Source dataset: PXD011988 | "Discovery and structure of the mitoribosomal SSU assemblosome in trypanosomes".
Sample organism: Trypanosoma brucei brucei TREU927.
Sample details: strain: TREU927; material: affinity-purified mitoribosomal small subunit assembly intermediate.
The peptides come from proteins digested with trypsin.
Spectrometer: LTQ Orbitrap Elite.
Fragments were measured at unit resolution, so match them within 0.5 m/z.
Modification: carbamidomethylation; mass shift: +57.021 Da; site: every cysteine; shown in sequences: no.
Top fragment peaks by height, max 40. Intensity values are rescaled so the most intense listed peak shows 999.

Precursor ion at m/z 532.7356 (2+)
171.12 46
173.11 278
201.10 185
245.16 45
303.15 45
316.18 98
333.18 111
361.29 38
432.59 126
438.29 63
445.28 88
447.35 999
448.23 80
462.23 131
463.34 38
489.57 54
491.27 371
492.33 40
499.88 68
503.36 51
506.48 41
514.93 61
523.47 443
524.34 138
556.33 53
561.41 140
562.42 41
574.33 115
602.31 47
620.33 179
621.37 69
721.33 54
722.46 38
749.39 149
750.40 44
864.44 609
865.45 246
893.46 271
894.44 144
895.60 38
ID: SLDEEGMQR
Confidence: confident, 99%
Other contenders: none
Mods: none
Elemental formula: C41H69N13O18S
Error: -3.5 ppm
Bonds covered: 5 of 8
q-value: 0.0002
Species: Trypanosoma brucei
Observed mass: 1063.457 Da
Stretches of unproven order: S1-L2, G6-M7, Q8-R9
Peak identities: y(7) 864.44 | precursor-H2O 2+ 523.47 | y(4) 491.27 | a(2) 173.11 | y(7) 13C 865.45 | b(2) 201.10 | y(5) 620.33 | y(6) 749.39 | y(7) 2+ 432.59 | b(5) 574.33 | b(3) 316.18 | b(4) 445.28 | y(5) 13C 621.37 | b(5)-H2O 556.33 | y(5)-H2O 602.31 | y(2) 303.15 | y(6) 13C 750.40 | y(4) 13C 492.33